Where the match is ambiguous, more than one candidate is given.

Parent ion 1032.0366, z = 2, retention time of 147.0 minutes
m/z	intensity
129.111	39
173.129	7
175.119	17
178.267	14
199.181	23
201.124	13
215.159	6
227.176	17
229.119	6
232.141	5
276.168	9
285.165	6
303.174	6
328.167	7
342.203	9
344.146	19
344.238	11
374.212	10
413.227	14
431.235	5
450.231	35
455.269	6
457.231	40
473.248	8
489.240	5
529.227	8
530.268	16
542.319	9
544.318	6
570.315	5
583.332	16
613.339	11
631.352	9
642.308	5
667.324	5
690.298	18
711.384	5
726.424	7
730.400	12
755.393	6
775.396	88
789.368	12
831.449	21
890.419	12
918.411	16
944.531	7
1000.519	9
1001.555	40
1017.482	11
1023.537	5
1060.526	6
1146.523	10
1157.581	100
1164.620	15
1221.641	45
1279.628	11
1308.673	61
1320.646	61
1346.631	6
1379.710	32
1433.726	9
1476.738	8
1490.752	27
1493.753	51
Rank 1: LIDDINASGYGLTFGLHTR [near certain]
PTMs: none | Mass error: +5.0 ppm | Bond coverage: 16 of 18 | Taxon: Rhizobium etli | Measured neutral mass: 2062.059 Da
Interpreted peaks: 175.119 is y1 +R | 276.168 is y2 +T | 413.227 is y3 +H | 583.332 is y5 +GL | 730.400 is y6 +F | 831.449 is y7 +T | 944.531 is y8 +L | 1001.555 is y9 +G | 1164.620 is y10 +Y | 1221.641 is y11 +G | 1308.673 is y12 +S | 1379.710 is y13 +A | 1493.753 is y14 +N | 227.176 is b2 +LI | 342.203 is b3 +D | 457.231 is b4 +D | 570.315 is b5 +I | 755.393 is b7 +NA | 1476.738 is y14-NH3 | 199.181 is a2 | 542.319 is a5 | 201.124 is internal-ID-CO | 229.119 is internal-ID | 344.146 is internal-IDD

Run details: The origin of the sample is Rhizobium etli CFN 42. Experimental condition: strain: CFN42; material: free-living cells; setting: free-living culture; time: 6 h growth; medium: minimal medium with ammonium chloride and succinate. Proteolysis: trypsin. Data were collected with HCD fragmentation on LTQ.